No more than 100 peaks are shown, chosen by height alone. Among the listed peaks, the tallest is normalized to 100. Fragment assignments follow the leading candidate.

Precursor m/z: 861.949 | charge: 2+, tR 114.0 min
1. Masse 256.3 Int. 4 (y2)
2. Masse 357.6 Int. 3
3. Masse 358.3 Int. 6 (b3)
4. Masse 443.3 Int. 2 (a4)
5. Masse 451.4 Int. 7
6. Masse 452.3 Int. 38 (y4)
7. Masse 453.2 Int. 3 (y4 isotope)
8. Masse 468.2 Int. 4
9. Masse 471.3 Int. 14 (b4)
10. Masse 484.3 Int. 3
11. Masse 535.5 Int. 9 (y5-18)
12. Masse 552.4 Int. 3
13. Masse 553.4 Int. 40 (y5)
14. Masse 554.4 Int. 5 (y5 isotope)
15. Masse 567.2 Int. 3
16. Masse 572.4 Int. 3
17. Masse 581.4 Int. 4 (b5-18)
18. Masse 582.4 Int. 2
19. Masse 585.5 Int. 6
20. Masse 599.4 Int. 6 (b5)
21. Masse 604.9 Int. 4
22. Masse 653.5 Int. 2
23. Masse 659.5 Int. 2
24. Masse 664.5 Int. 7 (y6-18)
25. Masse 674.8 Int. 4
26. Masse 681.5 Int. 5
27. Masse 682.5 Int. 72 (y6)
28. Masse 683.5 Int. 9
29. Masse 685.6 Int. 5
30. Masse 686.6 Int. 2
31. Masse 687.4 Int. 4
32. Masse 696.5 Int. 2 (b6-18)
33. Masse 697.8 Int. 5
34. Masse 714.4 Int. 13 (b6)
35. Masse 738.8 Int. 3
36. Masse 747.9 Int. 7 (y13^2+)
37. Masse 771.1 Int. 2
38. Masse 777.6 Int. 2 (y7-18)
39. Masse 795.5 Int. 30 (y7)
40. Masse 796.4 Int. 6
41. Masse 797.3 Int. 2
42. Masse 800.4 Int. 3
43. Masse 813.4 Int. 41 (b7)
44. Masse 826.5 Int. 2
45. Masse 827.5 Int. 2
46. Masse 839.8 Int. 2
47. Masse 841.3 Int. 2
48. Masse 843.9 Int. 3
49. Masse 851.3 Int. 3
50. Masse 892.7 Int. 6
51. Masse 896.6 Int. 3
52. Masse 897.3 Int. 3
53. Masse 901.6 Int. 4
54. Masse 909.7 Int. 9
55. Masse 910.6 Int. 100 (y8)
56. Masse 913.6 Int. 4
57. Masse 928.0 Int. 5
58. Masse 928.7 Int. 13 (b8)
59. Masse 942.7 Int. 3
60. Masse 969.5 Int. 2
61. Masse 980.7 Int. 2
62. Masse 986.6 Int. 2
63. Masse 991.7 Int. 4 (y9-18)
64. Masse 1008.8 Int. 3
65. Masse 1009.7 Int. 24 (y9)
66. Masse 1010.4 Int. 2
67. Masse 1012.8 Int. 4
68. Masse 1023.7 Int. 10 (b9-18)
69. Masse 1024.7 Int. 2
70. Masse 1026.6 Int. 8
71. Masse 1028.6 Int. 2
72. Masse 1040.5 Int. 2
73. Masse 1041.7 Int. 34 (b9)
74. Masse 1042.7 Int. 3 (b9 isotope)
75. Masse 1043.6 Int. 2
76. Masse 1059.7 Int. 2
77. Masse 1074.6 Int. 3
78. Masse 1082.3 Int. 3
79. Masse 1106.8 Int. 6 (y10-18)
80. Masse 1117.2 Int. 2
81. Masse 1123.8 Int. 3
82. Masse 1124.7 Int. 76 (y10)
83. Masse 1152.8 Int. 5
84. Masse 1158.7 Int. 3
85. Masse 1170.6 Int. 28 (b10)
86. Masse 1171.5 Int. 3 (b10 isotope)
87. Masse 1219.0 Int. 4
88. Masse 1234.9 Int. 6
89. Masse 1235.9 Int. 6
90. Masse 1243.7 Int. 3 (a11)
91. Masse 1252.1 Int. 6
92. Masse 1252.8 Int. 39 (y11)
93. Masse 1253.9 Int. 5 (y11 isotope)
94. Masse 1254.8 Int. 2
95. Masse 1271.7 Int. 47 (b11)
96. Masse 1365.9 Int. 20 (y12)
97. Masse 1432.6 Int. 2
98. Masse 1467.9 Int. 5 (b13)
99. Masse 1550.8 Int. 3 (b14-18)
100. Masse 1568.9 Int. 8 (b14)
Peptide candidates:
#1 DLELQDVDIETPVTK[Label:13C(6)15N(2)] [99%]
Chemical formula: C68[13C]6H123N15[15N]2O29
Calculated monoisotopic mass: 1721.8815 Da
Share of listed intensity explained: 77%
Bond coverage: 12 of 14
Protein match: Uracil phosphoribosyltransferase (upp, A6QIV6)
Position in protein: 47-61
Species: Staphylococcus aureus
Neutral mass: 1721.883 Da
Residues the ladder does not order: D1-L2, P12-V13

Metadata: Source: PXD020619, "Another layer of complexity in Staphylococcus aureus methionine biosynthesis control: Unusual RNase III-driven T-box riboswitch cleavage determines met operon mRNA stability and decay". The sample material stems from Staphylococcus aureus subsp. aureus str. Newman. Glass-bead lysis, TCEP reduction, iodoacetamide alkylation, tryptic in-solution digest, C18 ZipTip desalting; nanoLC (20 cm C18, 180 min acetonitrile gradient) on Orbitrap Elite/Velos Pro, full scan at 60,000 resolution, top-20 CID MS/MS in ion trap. Proteolytic enzyme: trypsin. Peptide fragmentation: CID. Fragment masses are of low resolution, good to about 0.5 m/z.